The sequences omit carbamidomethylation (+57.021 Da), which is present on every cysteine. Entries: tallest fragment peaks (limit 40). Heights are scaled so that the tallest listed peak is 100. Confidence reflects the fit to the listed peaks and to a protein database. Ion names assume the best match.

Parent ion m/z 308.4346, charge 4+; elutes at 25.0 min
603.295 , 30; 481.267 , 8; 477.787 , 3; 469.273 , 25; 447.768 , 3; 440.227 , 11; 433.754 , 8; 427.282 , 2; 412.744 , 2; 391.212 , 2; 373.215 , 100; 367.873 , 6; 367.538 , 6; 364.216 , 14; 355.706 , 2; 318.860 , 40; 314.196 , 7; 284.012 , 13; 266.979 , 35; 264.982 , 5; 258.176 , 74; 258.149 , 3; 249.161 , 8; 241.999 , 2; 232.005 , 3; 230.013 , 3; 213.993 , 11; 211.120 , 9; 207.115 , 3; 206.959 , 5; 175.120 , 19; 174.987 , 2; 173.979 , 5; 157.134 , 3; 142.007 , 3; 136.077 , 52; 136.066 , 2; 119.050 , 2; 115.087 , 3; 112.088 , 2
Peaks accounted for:
y9 3+: 373.215
y4 2+: 258.176
imm. Y: 136.077
y8 3+: 318.860
y8-NH3 2+: 469.273
y1: 175.120
y6 2+: 364.216
internal ARPD: 440.227
y7-NH3 2+: 433.754
a2: 249.161
y2-NH3: 314.196
y8 2+: 477.787
internal YAR: 391.212
imm. R-NH3: 112.088
y3-NH3: 427.282
y6-NH3 2+: 355.706
Peptide matches:
#1 LYARPDAIRR (prob. 99%)
Mods: none | Monoisotopic mass: 1229.6993 Da | Backbone bonds with an ion: 5 of 9 | Organism: Homo sapiens | Order not fixed by the main ion series: A3-R4, P5-D6, A7-R9

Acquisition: The specimen is from Homo sapiens. Digested with trypsin. Fragmented by HCD.